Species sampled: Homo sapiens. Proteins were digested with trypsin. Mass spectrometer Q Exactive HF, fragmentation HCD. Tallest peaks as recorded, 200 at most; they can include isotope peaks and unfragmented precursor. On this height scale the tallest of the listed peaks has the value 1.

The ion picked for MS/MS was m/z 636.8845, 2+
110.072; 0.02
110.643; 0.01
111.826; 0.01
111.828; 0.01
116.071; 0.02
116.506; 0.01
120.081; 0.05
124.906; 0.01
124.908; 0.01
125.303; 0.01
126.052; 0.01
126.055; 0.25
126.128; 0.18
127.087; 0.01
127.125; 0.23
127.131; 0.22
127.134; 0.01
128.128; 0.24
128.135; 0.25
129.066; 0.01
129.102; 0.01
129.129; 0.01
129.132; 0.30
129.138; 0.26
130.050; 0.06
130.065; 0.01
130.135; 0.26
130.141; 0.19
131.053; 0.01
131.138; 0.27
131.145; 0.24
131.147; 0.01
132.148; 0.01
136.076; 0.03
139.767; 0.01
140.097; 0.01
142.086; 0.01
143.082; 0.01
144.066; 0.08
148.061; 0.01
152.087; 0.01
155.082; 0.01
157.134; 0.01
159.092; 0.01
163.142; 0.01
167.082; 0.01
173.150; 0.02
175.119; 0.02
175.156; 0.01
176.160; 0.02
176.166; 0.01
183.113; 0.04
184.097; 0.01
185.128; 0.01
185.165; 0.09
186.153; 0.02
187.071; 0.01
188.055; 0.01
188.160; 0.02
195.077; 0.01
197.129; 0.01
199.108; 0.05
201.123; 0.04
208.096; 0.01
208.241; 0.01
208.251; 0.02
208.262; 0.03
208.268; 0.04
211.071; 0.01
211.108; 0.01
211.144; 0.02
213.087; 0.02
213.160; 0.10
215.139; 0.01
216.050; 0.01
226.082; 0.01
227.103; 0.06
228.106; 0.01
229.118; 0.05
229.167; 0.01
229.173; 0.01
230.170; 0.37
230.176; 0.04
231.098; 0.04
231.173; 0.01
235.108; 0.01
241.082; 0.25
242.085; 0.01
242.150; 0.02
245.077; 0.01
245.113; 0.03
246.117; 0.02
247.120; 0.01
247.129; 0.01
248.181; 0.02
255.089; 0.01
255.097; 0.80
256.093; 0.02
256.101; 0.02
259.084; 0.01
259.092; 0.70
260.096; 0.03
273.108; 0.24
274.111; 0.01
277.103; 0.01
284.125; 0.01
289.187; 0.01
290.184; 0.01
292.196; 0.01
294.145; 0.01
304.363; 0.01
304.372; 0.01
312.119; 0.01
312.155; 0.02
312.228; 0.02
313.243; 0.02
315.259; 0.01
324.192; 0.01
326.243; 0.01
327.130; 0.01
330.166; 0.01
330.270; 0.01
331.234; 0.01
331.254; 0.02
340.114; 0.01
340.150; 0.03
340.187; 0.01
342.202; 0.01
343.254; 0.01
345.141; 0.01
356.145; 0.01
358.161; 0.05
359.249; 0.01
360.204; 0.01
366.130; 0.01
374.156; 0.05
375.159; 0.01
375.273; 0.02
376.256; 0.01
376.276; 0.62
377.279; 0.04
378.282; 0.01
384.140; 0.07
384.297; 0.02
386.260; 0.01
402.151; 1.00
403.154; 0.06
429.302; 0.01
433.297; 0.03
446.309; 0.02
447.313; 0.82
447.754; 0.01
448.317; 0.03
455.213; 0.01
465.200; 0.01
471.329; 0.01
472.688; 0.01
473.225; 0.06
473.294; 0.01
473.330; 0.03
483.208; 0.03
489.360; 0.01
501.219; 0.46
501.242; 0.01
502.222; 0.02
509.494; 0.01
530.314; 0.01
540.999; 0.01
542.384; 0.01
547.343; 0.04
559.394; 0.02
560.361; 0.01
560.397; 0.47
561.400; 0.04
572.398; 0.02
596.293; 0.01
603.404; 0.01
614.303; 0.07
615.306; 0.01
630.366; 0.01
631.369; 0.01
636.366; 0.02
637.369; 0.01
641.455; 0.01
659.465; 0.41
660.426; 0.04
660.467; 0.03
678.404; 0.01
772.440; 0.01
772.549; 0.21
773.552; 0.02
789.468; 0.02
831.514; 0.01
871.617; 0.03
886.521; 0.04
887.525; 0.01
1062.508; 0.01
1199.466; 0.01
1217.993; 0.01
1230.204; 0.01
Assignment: [Acetyl]-TEEVIVIAK[TMT6plex] - 99%
Calculated monoisotopic mass: 1271.7540 Da; Precursor mass error: +0.4 ppm; Intensity explained: 83%; Bonds covered: 8 of 8; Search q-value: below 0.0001; Protein match: Cytoplasmic protein NCK2 (NCK2, O43639); Residues: 2-10; Organism: Homo sapiens; Residues the ladder does not order: none
Labelled peaks: a1 116.071 | reporter ion 126.128 | reporter ion 127.125 | reporter ion 127.131 | reporter ion 127.134 | reporter ion 128.128 | reporter ion 128.135 | reporter ion 129.129 | reporter ion 129.132 | reporter ion 129.138 | reporter ion 130.135 | reporter ion 130.141 | reporter ion 131.138 | reporter ion 131.145 | reporter ion 131.147 | reporter ion iso1 132.148 | b1 144.066 | internal IA-28 157.134 | internal IA 185.128 | internal VI-28 185.165 | internal EV-28 201.123 | internal EV-18 211.108 | internal VI 213.160 | internal EV 229.118 | intact tag 230.170 | internal EE-28 231.098 | intact tag iso1 231.173 | internal EE-18 241.082 | internal EE-18 iso1 242.085 | a2 245.113 | b2-18 255.097 | b2-18 iso1 256.101 | internal EE 259.092 | internal EE iso1 260.096 | b2 273.108 | b2 iso1 274.111 | internal VIV 312.228 | internal EVI-18 324.192 | internal IVI 326.243 | internal EEV-18 340.150 | internal EVI 342.202 | internal EEV 358.161 | y1-17 359.249 | a3 374.156 | a3 iso1 375.159 | y1 376.276 | y1 iso1 377.279 | y1 iso2 378.282 | b3-18 384.140 | b3 402.151 | b3 iso1 403.154 | y2-18 429.302 | y2 447.313 | y2 iso1 448.317 | a4 473.225 | b4-18 483.208 | b4 501.219 | b4 iso1 502.222 | y3-18 542.384 | y3 560.397 | y3 iso1 561.400 | b5-18 596.293 | b5 614.303 | b5 iso1 615.306 | y4-18 641.455 | y4 659.465 | y4 iso1 660.467 | y5 772.549 | y5 iso1 773.552 | y6 871.617